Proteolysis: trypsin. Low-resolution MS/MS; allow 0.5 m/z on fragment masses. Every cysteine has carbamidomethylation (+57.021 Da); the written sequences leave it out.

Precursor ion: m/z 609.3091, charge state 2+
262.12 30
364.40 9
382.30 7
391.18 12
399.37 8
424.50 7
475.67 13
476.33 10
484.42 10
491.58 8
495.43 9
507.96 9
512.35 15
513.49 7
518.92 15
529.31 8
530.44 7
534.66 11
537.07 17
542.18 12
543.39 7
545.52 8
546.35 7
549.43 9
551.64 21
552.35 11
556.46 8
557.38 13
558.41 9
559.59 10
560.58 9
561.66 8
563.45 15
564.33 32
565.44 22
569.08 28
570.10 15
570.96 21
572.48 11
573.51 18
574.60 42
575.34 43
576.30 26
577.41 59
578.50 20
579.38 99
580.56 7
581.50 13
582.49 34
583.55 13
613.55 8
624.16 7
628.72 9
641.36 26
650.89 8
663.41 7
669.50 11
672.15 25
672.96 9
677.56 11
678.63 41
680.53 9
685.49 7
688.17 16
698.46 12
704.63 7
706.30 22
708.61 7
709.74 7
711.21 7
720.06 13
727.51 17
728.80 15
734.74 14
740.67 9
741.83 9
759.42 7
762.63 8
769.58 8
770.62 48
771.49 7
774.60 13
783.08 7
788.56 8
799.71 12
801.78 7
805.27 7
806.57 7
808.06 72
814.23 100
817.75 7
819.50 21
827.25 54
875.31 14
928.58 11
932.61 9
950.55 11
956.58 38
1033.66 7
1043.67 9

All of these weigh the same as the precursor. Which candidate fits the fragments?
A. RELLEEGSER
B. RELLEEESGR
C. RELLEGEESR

Which one? C, RELLEGEESR. Matched fragment ions of the b and y series: 11 for A, 9 for B and 13 for C.

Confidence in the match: 0.99
Assigned peaks:
262.12	y2
391.18	y3
577.41	y5
706.30	y6
819.50	y7
932.61	y8
399.37	b3
512.35	b4
641.36	b5
698.46	b6
827.25	b7
956.58	b8
382.30	b3-NH3
495.43	b4-NH3
484.42	a4
578.50	y5 13C